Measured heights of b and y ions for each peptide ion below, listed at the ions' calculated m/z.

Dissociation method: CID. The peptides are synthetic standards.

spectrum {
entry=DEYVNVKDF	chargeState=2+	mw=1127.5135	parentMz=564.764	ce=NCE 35
M/Z | norm. int. | label
166.086 | 12 | y1
245.077 | 44 | b2
281.113 | 34 | y2
361.198 | 1 | y6 2+
408.140 | 66 | b3
409.208 | 71 | y3
424.711 | 5 | b7 2+
442.729 | 25 | y7 2+
482.225 | 45 | b8 2+
507.209 | 55 | b4
507.251 | 55 | y8 2+
508.277 | 67 | y4
621.251 | 13 | b5
622.320 | 100 | y5
720.320 | 63 | b6
721.388 | 72 | y6
848.415 | 16 | b7
884.451 | 83 | y7
963.442 | 37 | b8
1013.494 | 1 | y8
}

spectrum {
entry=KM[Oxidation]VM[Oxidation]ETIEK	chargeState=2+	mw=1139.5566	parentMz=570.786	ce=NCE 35
M/Z | norm. int. | label
276.138 | 26 | b2
276.155 | 26 | y2
310.169 | 1 | y5 2+
326.146 | 1 | b5 2+
375.206 | 2 | b3
376.669 | 1 | b6 2+
389.239 | 2 | y3
433.212 | 2 | b7 2+
433.220 | 2 | y7 2+
490.287 | 9 | y4
506.738 | 65 | y8 2+
522.241 | 10 | b4
619.330 | 6 | y5
651.284 | 5 | b5
752.332 | 5 | b6
766.365 | 8 | y6
865.416 | 100 | b7
865.434 | 100 | y7
994.458 | 25 | b8
1012.469 | 23 | y8
}

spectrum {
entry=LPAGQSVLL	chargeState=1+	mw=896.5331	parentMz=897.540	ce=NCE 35
M/Z | norm. int. | label
282.181 | 3 | b3
339.203 | 4 | b4
344.254 | 1 | y3
431.286 | 2 | y4
467.261 | 14 | b5
554.293 | 11 | b6
559.345 | 1 | y5
616.366 | 1 | y6
653.362 | 49 | b7
687.404 | 11 | y7
766.446 | 100 | b8
784.456 | 54 | y8
}

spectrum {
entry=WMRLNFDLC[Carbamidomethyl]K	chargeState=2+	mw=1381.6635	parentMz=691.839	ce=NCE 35
M/Z | norm. int. | label
307.143 | 16 | y2
318.127 | 6 | b2
351.181 | 2 | b5 2+
398.687 | 3 | y6 2+
420.228 | 41 | y3
455.229 | 2 | y7 2+
474.228 | 10 | b3
482.229 | 8 | b7 2+
533.279 | 4 | y8 2+
535.254 | 10 | y4
538.771 | 4 | b8 2+
587.312 | 5 | b4
598.799 | 8 | y9 2+
618.786 | 6 | b9 2+
682.323 | 99 | y5
701.355 | 10 | b5
796.366 | 4 | y6
848.424 | 11 | b6
909.450 | 4 | y7
963.451 | 100 | b7
1065.551 | 4 | y8
1076.535 | 48 | b8
1196.591 | 2 | y9
1236.565 | 30 | b9
}

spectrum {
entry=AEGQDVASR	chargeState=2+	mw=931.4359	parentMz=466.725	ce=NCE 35
M/Z | norm. int. | label
175.119 | 8 | y1
201.087 | 33 | b2
258.108 | 7 | b3
262.151 | 15 | y2
333.188 | 41 | y3
366.685 | 5 | y7 2+
386.167 | 7 | b4
431.207 | 3 | y8 2+
432.257 | 15 | y4
501.194 | 12 | b5
547.283 | 23 | y5
600.262 | 17 | b6
671.299 | 5 | b7
675.342 | 7 | y6
732.363 | 100 | y7
758.332 | 10 | b8
}

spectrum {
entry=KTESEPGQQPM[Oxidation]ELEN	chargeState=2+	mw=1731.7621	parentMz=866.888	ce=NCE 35
M/Z | norm. int. | label
262.103 | 1 | y2
359.193 | 1 | b3
365.174 | 1 | b7 2+
375.187 | 3 | y3
429.204 | 2 | b8 2+
446.225 | 3 | b4
493.233 | 1 | b9 2+
504.230 | 1 | y4
575.267 | 67 | b5
615.277 | 1 | b11 2+
651.265 | 1 | y5
672.320 | 2 | b6
679.798 | 3 | b12 2+
729.341 | 4 | b7
736.340 | 16 | b13 2+
748.318 | 74 | y6
800.862 | 68 | b14 2+
857.400 | 27 | b8
876.377 | 6 | y7
985.458 | 93 | b9
1004.435 | 2 | y8
1061.457 | 4 | y9
1082.511 | 1 | b10
1158.510 | 100 | y10
1229.547 | 7 | b11
1287.552 | 4 | y11
1358.589 | 9 | b12
1374.584 | 4 | y12
1471.673 | 14 | b13
1503.627 | 1 | y13
1600.716 | 1 | b14
1604.674 | 1 | y14
}

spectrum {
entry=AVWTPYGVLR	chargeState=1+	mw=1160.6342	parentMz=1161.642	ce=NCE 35
M/Z | norm. int. | label
387.271 | 6 | y3
444.293 | 15 | y4
458.240 | 20 | b4
555.293 | 5 | b5
704.409 | 100 | y6
718.356 | 10 | b6
775.377 | 9 | b7
805.457 | 24 | y7
874.446 | 34 | b8
987.530 | 18 | b9
991.536 | 25 | y8
1090.604 | 4 | y9
}

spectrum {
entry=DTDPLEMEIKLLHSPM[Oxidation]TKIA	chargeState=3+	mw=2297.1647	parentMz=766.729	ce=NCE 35
M/Z | norm. int. | label
217.082 | 1 | b2
290.162 | 1 | y5 2+
331.234 | 1 | y3
332.109 | 4 | b3
382.205 | 1 | y7 2+
429.162 | 3 | b4
432.282 | 2 | y4
450.734 | 4 | y8 2+
507.276 | 3 | y9 2+
542.246 | 4 | b5
563.818 | 4 | y10 2+
579.317 | 5 | y5
627.866 | 5 | y11 2+
643.321 | 7 | b11 2+
671.288 | 9 | b6
676.370 | 14 | y6
684.408 | 5 | y12 2+
699.863 | 13 | b12 2+
768.392 | 1 | b13 2+
802.329 | 5 | b7
811.908 | 5 | b14 2+
814.449 | 19 | y14 2+
860.435 | 5 | b15 2+
878.970 | 26 | y15 2+
900.461 | 12 | y8
931.371 | 11 | b8
935.512 | 11 | y16 2+
984.039 | 100 | y17 2+
984.476 | 100 | b17 2+
1013.545 | 3 | y9
1041.552 | 44 | y18 2+
1044.455 | 6 | b9
1048.524 | 24 | b18 2+
1126.629 | 2 | y10
1172.550 | 2 | b10
1254.724 | 1 | y11
1285.634 | 2 | b11
1367.808 | 1 | y12
1398.719 | 2 | b12
1535.777 | 1 | b13
1622.809 | 1 | b14
1866.898 | 1 | b16
}

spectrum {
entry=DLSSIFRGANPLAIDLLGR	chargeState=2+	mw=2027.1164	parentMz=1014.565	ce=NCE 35
M/Z | norm. int. | label
316.150 | 1 | b3
345.224 | 1 | y3
403.182 | 1 | b4
458.309 | 19 | y4
474.251 | 1 | b9 2+
484.300 | 1 | y9 2+
516.266 | 1 | b5
531.272 | 1 | b10 2+
541.322 | 1 | y10 2+
573.336 | 3 | y5
605.351 | 1 | y12 2+
636.341 | 1 | b12 2+
663.335 | 1 | b6
683.402 | 1 | y13 2+
686.420 | 2 | y6
728.401 | 1 | b14 2+
756.936 | 2 | y14 2+
757.457 | 4 | y7
813.478 | 3 | y15 2+
819.436 | 5 | b7
842.457 | 1 | b16 2+
856.994 | 2 | y16 2+
870.541 | 2 | y8
876.457 | 3 | b8
898.999 | 2 | b17 2+
900.510 | 6 | y17 2+
927.510 | 2 | b18 2+
947.495 | 6 | b9
957.052 | 100 | y18 2+
967.594 | 9 | y9
1061.537 | 6 | b10
1081.636 | 4 | y10
1152.674 | 3 | y11
1158.590 | 1 | b11
1209.695 | 9 | y12
1271.674 | 3 | b12
1342.711 | 3 | b13
1365.796 | 1 | y13
1455.795 | 6 | b14
1512.865 | 1 | y14
1570.822 | 20 | b15
1625.949 | 1 | y15
1683.906 | 1 | b16
1712.981 | 1 | y16
1796.990 | 1 | b17
1800.013 | 1 | y17
1854.012 | 4 | b18
1913.097 | 1 | y18
}

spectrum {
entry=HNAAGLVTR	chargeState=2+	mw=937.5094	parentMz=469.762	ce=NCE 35
M/Z | norm. int. | label
175.119 | 2 | y1
226.106 | 1 | b5 2+
252.109 | 45 | b2
273.174 | 1 | y5 2+
276.167 | 3 | y2
308.692 | 1 | y6 2+
323.146 | 11 | b3
332.182 | 1 | b7 2+
344.211 | 14 | y7 2+
375.235 | 4 | y3
394.183 | 7 | b4
401.233 | 1 | y8 2+
451.205 | 16 | b5
488.319 | 3 | y4
545.341 | 20 | y5
564.289 | 2 | b6
616.378 | 37 | y6
663.357 | 6 | b7
687.415 | 100 | y7
764.405 | 4 | b8
801.458 | 69 | y8
}

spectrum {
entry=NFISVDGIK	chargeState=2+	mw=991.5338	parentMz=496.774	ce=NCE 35
M/Z | norm. int. | label
147.113 | 1 | y1
260.197 | 1 | y2
262.119 | 30 | b2
266.160 | 1 | y5 2+
317.218 | 2 | y3
366.219 | 1 | y7 2+
375.203 | 29 | b3
432.245 | 3 | y4
439.753 | 4 | y8 2+
462.235 | 3 | b4
531.314 | 6 | y5
561.303 | 1 | b5
618.346 | 56 | y6
676.330 | 1 | b6
731.430 | 100 | y7
733.352 | 1 | b7
846.436 | 1 | b8
878.498 | 1 | y8
}

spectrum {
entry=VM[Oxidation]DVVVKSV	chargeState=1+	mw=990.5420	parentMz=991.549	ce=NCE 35
M/Z | norm. int. | label
333.213 | 14 | y3
362.138 | 32 | b3
432.282 | 17 | y4
461.206 | 65 | b4
531.350 | 15 | y5
560.275 | 100 | b5
630.419 | 22 | y6
659.343 | 95 | b6
745.445 | 13 | y7
787.438 | 22 | b7
874.470 | 95 | b8
892.481 | 9 | y8
}

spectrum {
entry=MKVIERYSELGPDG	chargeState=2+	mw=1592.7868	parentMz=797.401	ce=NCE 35
M/Z | norm. int. | label
260.143 | 2 | b2
288.119 | 13 | y3
345.140 | 17 | y4
359.211 | 4 | b3
458.225 | 9 | y5
472.295 | 3 | b4
497.235 | 2 | y9 2+
504.271 | 1 | b8 2+
568.792 | 3 | b9 2+
587.267 | 4 | y6
601.338 | 5 | b5
618.299 | 1 | y11 2+
625.334 | 17 | b10 2+
653.845 | 10 | b11 2+
674.299 | 4 | y7
702.371 | 5 | b12 2+
731.880 | 3 | y13 2+
757.439 | 8 | b6
759.885 | 100 | b13 2+
837.362 | 2 | y8
920.502 | 8 | b7
993.464 | 10 | y9
1007.534 | 10 | b8
1122.506 | 13 | y10
1136.577 | 33 | b9
1235.590 | 16 | y11
1249.661 | 54 | b10
1306.682 | 23 | b11
1334.659 | 17 | y12
1462.754 | 1 | y13
}